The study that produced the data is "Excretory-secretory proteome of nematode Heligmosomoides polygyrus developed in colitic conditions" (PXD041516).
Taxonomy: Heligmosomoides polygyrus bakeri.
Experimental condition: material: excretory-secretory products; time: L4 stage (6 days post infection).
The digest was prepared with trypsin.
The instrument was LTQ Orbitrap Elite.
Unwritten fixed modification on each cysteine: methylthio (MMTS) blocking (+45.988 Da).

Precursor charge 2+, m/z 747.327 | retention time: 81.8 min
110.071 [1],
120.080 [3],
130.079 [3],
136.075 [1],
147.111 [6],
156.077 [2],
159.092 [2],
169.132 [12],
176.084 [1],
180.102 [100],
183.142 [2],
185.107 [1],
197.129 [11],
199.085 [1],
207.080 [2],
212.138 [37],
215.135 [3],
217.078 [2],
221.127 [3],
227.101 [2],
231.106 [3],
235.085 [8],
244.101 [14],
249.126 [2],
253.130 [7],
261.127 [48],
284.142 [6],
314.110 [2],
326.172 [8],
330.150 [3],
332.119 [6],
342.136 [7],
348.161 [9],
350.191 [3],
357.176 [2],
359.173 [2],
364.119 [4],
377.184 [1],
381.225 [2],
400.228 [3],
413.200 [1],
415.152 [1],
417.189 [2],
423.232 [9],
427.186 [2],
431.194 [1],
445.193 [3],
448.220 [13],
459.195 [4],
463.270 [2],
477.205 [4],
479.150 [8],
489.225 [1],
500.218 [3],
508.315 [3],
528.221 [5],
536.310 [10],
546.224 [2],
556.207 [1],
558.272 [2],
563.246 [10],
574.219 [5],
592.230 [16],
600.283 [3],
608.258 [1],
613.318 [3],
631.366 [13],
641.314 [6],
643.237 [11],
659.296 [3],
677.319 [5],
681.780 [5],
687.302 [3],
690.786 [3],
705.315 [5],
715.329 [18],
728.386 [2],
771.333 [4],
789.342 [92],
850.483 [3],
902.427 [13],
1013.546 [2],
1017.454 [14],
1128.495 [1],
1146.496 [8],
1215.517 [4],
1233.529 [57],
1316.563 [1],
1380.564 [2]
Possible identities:
1) LM[+15.9949]SEDIPEDWDK, probability 0.99
Modified residues: oxidation on M2; Calculated mass: 1492.6392 Da; Matched intensity: 56%; Backbone bonds with an ion: 9 of 11; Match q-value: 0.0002; Source protein: protein disulfide-isomerase (HPBE_LOCUS6202, A0A183FHF8); Protein positions: 391-402; Species: Heligmosomoides polygyrus; Specificity: one end was not made by the enzyme; Residues whose order the peaks leave open: P7-E8, W10-D11
Ion assignments: 789.34 y6; 1233.53 y10; 261.13 b2; 715.33 precursor-CH4SO 2+; 592.23 b5; 1017.45 y8; 448.22 y3; 902.43 y7; 197.13 b2-CH4SO; 643.24 internal-PEDWD; 563.25 y4; 348.16 b3; 1146.50 y9; 326.17 internal-DIP; 147.11 y1; 641.31 b6-CH4SO; 705.32 b6; 677.32 a6; 574.22 b5-H2O; 681.78 y11-H2O 2+; 771.33 y6-H2O; 1215.52 y10-H2O; 477.21 b4; 364.12 internal-M[+15.9949]SE; 459.20 b4-H2O; 330.15 b3-H2O; 687.30 b6-H2O; 445.19 internal-SEDI; 690.79 y11 2+; 546.22 y4-NH3; 159.09 immonium W; 1380.56 y11; 227.10 internal-PE; 1128.50 y9-H2O; 608.26 y10-H2O 2+; 431.19 y3-NH3; 1316.56 y11-CH4SO; 413.20 b4-CH4SO